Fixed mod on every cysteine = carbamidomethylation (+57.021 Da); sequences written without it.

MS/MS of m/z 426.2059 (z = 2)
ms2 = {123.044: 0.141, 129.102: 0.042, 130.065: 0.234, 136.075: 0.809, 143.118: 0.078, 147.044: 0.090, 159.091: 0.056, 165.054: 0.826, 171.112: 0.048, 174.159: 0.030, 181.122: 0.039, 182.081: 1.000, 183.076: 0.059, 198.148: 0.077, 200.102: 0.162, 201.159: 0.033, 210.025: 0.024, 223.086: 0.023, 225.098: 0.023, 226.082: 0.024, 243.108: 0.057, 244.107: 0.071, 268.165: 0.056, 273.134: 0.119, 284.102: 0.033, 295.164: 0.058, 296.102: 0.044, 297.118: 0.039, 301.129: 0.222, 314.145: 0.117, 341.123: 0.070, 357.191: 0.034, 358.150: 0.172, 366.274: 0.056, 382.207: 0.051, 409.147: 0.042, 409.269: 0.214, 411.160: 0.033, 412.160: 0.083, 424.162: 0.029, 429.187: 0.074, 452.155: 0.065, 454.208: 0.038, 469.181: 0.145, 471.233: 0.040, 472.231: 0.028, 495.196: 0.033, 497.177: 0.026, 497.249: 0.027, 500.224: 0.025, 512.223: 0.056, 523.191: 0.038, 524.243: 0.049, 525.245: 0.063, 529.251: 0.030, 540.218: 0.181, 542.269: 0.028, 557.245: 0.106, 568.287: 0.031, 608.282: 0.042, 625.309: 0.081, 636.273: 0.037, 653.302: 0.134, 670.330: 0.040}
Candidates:
  AQNWGLY | fairly high, 95%
PTMs: none
Calculated monoisotopic mass: 850.3974 Da
Precursor mass error: -0.1 ppm
Share of listed intensity explained: 55%
Bonds covered: 5 of 6
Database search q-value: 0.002
Protein: Secreted protein RBT4 (RBT4, Q5AB48)
Location: 321-327
Measured neutral mass: 850.397 Da
Peak annotations: 182.08: y1 | 136.08: Y immonium | 301.13: int. NW | 540.22: b5-NH3 | 358.15: int. NWG | 200.10: b2 | 653.30: b6-NH3 | 273.13: int. NW-CO | 314.15: b3 | 557.25: b5 | 143.12: int. GL-CO | 429.19: int. QNW | 244.11: int. WG | 183.08: b2-NH3 | 295.16: y2 | 243.11: int. QN | 159.09: W immonium | 171.11: int. GL | 471.23: int. NWGL | 670.33: b6 | 297.12: b3-NH3 | 357.19: int. WGL | 529.25: a5 | 472.23: a4 | 500.22: b4

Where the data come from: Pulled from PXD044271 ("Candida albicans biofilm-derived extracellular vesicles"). The origin of the sample is Candida albicans. Sample conditions: strain: SC5314; material: biofilm-derived extracellular vesicles; medium: RPMI 1640 with HEPES; time: 48 h biofilm growth. Digestion enzyme: trypsin. Analysis was carried out on Q Exactive HF.